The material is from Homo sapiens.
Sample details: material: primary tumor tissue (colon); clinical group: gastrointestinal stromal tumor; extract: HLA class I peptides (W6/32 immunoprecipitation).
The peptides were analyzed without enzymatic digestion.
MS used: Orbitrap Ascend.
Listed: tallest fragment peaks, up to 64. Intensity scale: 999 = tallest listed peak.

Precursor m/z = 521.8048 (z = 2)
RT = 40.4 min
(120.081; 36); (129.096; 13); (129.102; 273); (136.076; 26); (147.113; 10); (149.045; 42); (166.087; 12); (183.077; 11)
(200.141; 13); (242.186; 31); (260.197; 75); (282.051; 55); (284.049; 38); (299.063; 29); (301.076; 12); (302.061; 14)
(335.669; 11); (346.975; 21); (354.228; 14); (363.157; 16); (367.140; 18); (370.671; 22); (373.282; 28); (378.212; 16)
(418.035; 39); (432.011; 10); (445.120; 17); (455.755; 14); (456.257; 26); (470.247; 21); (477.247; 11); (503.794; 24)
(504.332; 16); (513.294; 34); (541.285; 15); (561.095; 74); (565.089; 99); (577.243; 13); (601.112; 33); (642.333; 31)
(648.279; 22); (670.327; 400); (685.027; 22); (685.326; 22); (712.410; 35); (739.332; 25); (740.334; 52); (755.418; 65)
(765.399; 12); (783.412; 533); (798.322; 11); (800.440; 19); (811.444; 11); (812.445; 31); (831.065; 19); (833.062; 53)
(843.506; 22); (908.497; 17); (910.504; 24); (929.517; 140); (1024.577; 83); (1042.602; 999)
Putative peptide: AQNRAEIKL
Assignment confidence: 0.99
Other candidates: -
Modified residues: none
Formula: C44H79N15O14
Error: +1.9 ppm
Intensity explained: 59%
Bonds covered: 6 of 8
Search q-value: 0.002
Species: Homo sapiens
Measured neutral mass: 1041.595 Da
Residues whose order the peaks leave open: A1-Q2, N3-R4
Ions assigned:
  260.20 y2
  373.28 y3
  843.51 y7
  470.25 b4
  541.29 b5
  670.33 b6
  335.67 b6++
  783.41 b7
  456.26 b8++
  242.19 y2-H2O
  183.08 b2-NH3
  765.40 b7-H2O
  642.33 a6
  755.42 a7
  513.29 prec-NH3++
  1042.60 prec